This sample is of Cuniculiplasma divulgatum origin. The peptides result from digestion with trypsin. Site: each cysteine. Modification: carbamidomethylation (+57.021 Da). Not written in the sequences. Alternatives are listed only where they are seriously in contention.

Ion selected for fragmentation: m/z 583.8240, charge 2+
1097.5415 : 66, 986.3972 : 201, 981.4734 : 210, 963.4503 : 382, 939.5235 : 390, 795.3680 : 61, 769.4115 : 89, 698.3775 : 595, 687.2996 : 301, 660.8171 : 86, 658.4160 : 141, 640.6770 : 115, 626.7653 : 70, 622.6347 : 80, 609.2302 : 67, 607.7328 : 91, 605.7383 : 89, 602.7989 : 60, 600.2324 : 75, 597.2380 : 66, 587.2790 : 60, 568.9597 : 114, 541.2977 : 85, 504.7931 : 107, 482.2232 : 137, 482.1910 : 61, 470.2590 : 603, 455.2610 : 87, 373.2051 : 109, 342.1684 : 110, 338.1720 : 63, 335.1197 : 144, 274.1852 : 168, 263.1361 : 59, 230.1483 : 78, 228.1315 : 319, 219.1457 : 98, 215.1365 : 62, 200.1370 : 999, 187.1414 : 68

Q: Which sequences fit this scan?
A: NIGLDIAPPEK
Reliability: very high
Runners-up: -

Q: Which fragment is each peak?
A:
373.21 y3
470.26 y4
541.30 y5
769.41 y7
939.52 y9
228.13 b2
200.14 a2

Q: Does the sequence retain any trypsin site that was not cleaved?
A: Zero missed sites.

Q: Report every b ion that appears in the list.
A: b2.